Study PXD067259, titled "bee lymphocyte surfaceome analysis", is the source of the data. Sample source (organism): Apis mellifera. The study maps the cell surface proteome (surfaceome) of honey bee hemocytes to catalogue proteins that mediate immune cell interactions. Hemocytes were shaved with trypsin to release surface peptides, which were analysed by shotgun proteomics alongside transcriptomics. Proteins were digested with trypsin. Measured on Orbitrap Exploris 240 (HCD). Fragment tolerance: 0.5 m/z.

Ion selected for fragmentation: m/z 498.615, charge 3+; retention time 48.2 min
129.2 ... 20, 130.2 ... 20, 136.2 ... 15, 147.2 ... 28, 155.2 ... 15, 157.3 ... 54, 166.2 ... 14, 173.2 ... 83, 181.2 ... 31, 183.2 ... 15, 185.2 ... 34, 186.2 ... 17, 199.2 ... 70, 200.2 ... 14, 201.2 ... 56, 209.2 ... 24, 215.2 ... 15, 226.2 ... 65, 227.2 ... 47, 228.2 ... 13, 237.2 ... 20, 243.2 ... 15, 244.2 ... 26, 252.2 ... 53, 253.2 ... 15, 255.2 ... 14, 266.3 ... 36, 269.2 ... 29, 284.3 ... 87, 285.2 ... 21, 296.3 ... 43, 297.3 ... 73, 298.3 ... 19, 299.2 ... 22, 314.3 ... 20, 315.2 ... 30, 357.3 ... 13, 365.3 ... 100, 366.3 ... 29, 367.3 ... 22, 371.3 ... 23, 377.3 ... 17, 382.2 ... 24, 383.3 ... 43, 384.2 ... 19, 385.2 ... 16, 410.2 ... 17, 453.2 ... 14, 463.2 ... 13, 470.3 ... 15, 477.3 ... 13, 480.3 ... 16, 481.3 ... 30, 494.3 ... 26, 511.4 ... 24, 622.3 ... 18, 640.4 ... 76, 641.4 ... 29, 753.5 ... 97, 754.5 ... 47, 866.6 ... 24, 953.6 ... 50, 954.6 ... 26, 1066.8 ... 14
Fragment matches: 147.2 y1 +K, 284.3 y2 +H, 383.3 y3 +V, 511.4 y4 +Q, 640.4 y5 +E, 753.5 y6 +I, 377.3 y6²⁺, 252.2 y6³⁺, 866.6 y7 +I, 953.6 y8 +S, 477.3 y8²⁺, 1066.8 y9 +L, 244.2 b2 +EN, 315.2 b3 +A, 371.3 b7²⁺, 129.2 y1-H2O, 266.3 y2-H2O, 365.3 y3-H2O, 226.2 b2-H2O, 297.3 b3-H2O, 410.2 b4-H2O, 641.4 y5 iso1, 754.5 y6 iso1, 954.6 y8 iso1
Match: ENAILSIIEQVHK, probability 0.99
Modified residues: none
Matched intensity: 50%
Backbone bonds with an ion: 11 of 12
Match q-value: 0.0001
Protein: Nuclear pore protein (410343, A0A7M7R4M1)
Position in protein: 123-135
Protein's organism: Apis mellifera
Residues whose order the peaks leave open: E1-N2